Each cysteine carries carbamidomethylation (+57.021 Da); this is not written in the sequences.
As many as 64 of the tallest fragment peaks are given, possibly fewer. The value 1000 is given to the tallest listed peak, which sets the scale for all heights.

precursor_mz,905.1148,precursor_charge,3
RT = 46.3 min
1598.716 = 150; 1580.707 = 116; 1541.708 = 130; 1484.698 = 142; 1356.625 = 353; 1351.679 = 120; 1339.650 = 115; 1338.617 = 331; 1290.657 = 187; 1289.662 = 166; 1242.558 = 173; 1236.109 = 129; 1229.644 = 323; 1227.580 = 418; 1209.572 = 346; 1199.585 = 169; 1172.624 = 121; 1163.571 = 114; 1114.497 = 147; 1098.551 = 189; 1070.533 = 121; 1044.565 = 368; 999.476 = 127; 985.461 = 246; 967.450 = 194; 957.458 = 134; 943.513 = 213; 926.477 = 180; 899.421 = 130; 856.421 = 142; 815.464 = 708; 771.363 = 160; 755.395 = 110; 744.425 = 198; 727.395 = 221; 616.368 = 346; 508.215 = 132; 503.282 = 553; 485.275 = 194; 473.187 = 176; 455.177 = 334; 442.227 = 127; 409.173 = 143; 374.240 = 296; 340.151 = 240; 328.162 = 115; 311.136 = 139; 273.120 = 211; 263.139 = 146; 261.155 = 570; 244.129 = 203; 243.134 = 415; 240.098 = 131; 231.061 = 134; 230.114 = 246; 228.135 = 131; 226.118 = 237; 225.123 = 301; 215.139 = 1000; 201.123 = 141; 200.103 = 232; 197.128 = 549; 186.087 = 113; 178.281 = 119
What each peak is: 186.09 = int QG, 200.10 = int QA, 215.14 = a2, 225.12 = b2-18, 228.14 = int LN, 230.11 = int TQ, 231.06 = int DD, 243.13 = b2, 244.13 = y2-17, 261.16 = y2, 328.16 = int QAQ, 340.15 = b3-18, 374.24 = y3, 442.23 = int AQIE, 455.18 = b4-18, 473.19 = b4, 485.28 = y4-18, 503.28 = y4, 616.37 = y5, 727.40 = y6-17, 744.43 = y6, 771.36 = b13^2, 815.46 = y7, 856.42 = y16-17^2, 943.51 = y8, 957.46 = a8, 967.45 = b8-18, 985.46 = b8, 1044.57 = y9, 1098.55 = b9, 1172.62 = y11, 1199.59 = a10, 1209.57 = b10-18, 1227.58 = b10, 1229.64 = y12, 1236.11 = y22^2, 1338.62 = b11-18, 1356.63 = b11, 1484.70 = b12, 1541.71 = b13, 1580.71 = b14-18, 1598.72 = b14
Interpretation: ELDDLNERLEEQGGATQAQIELNK
ID confidence: high, 99%
Runners-up: -
Modifications: none
Formula: C112H185N33O45
Calculated mass: 2712.3202 Da
Precursor error: +0.9 ppm
Share of listed intensity explained: 76%
Bonds covered: 17 of 23
Residues whose order the peaks leave open: E1-L2, L5-R8, N23-K24

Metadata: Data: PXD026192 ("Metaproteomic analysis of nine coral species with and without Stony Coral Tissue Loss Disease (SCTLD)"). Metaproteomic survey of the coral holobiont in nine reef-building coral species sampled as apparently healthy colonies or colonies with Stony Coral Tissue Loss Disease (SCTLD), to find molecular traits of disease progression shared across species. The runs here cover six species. Coral skeleton with tissue was lysed in 5% SDS by brushing and tip sonication, then reduced (DTT), alkylated (CAA) and trypsin-digested on micro S-traps; label-free bottom-up LC-MS/MS on an Orbitrap Fusion Lumos. Conditions of this sample: organism: Dichocoenia stokesii; material: coral nubbin (tissue with skeleton). Enzyme used for proteolysis: trypsin. Acquisition was done on Orbitrap Fusion Lumos.